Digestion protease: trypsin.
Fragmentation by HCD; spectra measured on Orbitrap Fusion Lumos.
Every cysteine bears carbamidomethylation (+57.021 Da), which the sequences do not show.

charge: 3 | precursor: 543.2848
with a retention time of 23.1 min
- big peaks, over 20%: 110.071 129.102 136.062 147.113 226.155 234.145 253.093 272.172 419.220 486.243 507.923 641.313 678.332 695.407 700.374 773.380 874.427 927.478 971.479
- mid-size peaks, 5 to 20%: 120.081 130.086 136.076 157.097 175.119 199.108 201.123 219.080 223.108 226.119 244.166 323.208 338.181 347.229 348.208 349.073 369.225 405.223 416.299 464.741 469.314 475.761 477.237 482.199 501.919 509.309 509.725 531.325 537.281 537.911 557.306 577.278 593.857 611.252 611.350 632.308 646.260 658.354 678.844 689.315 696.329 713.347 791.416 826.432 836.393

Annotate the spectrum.
y1 +K = 147.113 | y2 +S = 234.145 | y3 +I = 347.229 | y5 +N(deam)D = 577.278 | y6 +T = 678.332 | y7 +L = 791.416 | y8^2 +H = 464.741 | b7 = 700.374 | b8^2 +H = 419.220 | b9^2 +L = 475.761 | b12^2 +TN(deam)D = 641.313 | y1-18 = 129.102 | y1-17 = 130.086 | b12-18^2 = 632.308 | prec-18^3 = 537.281 | imm. H = 110.071

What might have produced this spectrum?
RGQVTGTHLTN(deam)DISK
P(correct): 95%

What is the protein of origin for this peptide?
Sterol-4-alpha-carboxylate 3-dehydrogenase, decarboxylating (Nsdhl, Q9R1J0), residues 11 to 25.